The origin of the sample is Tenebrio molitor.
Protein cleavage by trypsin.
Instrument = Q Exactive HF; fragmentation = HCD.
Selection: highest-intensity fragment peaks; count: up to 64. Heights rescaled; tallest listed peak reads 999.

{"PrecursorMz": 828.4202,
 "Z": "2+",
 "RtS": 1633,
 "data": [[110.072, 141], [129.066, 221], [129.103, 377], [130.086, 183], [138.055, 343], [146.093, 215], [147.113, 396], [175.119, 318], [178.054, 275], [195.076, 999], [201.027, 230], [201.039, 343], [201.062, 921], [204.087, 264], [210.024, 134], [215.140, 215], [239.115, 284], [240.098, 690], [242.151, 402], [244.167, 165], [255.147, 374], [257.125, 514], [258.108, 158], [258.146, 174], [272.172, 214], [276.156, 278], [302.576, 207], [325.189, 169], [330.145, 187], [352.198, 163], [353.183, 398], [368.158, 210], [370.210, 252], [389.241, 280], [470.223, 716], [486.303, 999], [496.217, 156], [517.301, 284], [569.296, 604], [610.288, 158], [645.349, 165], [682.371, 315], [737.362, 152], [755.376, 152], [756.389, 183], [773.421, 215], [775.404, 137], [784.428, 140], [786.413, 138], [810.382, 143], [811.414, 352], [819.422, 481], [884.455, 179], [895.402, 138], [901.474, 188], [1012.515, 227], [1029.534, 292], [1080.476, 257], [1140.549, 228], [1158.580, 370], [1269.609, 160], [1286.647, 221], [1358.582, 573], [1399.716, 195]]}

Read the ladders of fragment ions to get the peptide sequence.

The precursor sits at m/z 828.4202 with charge 2+, so the neutral mass is 1654.826 Da.

y series read C-terminus first; origin at water plus a proton (19.018):
y1 147.113: +128.095 = K
y2 276.156: +129.043 = E
y3 389.241: +113.085 = L/I
y4 517.301: +128.060 = Q
y5 645.349: +128.048 = Q
y6 773.421: +128.072 = Q
y7 901.474: +128.053 = Q
y8 1029.534: +128.060 = Q
y9 1158.580: +129.046 = E
y10 1286.647: +128.067 = Q
y11 1399.716: +113.069 = L/I
What remains between the final y ion and the whole peptide (MH+)? 256.12 = tentatively Q + Q

b ions in order from the N-terminus, measured from a proton (1.007):
b2 257.125: +256.118 = tentatively Q + Q
b3 370.210: +113.085 = L/I
b(n) 755.376: +385.166 = an unassigned stretch

These singly charged ions give only part of the sequence: {256.118}LQEQQQQQLEK. Any L could be I.

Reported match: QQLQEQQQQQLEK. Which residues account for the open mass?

256.118 = QQ (calculated 256.117)
Its calculated mass is 1654.827 Da, and the precursor gives 1654.826.

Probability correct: 99%
Interpreted peaks: y1-H2O 129.103; y1-NH3 130.086; y1 147.113; b2-H2O 239.115; b2-NH3 240.098; b2 257.125; y2-H2O 258.146; y2 276.156; b3-H2O 352.198; b3-NH3 353.183; b3 370.210; y3 389.241; y4 517.301; b5-NH3 610.288; y5 645.349; b6-H2O 737.362; b6 755.376; y6-NH3 756.389; y6 773.421; precursor-H2O++ 819.422; y7-NH3 884.455; y7 901.474; y8-NH3 1012.515; y8 1029.534; y9-H2O 1140.549; y9 1158.580; y10-NH3 1269.609; y10 1286.647; y11 1399.716